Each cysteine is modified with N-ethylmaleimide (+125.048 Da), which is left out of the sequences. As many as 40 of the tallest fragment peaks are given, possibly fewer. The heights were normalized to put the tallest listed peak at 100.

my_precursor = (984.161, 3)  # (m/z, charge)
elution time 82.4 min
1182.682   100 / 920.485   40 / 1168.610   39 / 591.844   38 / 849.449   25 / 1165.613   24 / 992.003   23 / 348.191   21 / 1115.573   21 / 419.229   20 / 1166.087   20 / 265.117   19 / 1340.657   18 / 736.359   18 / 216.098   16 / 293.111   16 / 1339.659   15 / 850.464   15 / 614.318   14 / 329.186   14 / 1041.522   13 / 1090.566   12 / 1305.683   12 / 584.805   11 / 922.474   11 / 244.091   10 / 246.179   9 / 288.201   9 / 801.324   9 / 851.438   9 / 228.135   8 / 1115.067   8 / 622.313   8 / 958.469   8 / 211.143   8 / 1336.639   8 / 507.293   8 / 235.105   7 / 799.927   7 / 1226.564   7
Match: YETNLTFVGCVGMLDPPRIEVASSVK (confidence 90%)
PTMs: only the fixed ones
Chemical formula: C131H208N32O41S2
Theoretical neutral mass: 2949.4616 Da
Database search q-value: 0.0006
Precursor neutral mass: 2949.461 Da
Residues the ladder does not order: Y1-E2, T3-L5, G9-C10, G12-D15, P16-S24, V25-K26
Peak assignments: 246.179 (y2), 265.117 (a2), 293.111 (b2), 348.191 (int TFV), 591.844 (y11 2+), 799.927 (y15 2+), 849.449 (y16 2+), 992.003 (y18 2+), 1041.522 (y19 2+), 1115.067 (y20 2+), 1115.573 (y20 2+ M+1), 1165.613 (y21 2+), 1182.682 (y11)

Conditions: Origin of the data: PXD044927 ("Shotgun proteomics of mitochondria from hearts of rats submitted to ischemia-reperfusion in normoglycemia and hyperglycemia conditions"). The origin of the sample is Rattus norvegicus. Protease: trypsin. The measurements were made on Q Exactive HF.